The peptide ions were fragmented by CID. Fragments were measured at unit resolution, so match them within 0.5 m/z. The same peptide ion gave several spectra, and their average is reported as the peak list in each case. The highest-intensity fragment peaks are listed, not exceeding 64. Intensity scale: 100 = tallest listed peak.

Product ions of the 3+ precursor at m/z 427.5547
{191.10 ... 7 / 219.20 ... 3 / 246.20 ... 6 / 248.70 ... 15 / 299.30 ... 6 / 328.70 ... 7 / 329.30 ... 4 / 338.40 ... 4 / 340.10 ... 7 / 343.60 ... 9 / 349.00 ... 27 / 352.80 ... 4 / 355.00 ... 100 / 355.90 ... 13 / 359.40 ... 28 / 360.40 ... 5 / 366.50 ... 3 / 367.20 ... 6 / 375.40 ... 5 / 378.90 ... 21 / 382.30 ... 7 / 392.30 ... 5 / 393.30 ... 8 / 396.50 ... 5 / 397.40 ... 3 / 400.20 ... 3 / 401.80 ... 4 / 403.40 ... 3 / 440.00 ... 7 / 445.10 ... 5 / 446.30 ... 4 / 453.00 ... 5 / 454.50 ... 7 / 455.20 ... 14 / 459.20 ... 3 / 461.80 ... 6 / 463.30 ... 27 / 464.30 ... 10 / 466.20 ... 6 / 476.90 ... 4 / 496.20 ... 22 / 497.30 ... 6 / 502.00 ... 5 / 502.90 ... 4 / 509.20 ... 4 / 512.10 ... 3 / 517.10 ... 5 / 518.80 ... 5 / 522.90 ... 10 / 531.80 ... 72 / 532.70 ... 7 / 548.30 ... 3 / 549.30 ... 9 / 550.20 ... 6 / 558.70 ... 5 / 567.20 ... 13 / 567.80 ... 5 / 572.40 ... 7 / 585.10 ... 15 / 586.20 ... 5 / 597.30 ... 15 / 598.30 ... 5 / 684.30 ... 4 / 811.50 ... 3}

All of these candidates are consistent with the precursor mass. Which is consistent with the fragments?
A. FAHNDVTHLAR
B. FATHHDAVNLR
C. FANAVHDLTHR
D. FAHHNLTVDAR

Option A. Tally of matched b and y ions: 17 for A, 8 for B, 4 for C and 7 for D.

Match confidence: 99%
Explained peaks:
| m/z | ion |
|---|---|
| 246.20 | y2 |
| 359.40 | y3 |
| 496.20 | y4 |
| 248.70 | y4++ |
| 597.30 | y5 |
| 811.50 | y7 |
| 463.30 | y8++ |
| 531.80 | y9++ |
| 355.00 | y9+++ |
| 585.10 | b5 |
| 684.30 | b6 |
| 522.90 | y9-H2O++ |
| 349.00 | y6++ or y9-H2O+++ |
| 567.20 | y10++ or b5-H2O |
| 360.40 | y3 isotope |
| 497.30 | y4 isotope |
| 586.20 | b5 isotope |
| 598.30 | y5 isotope |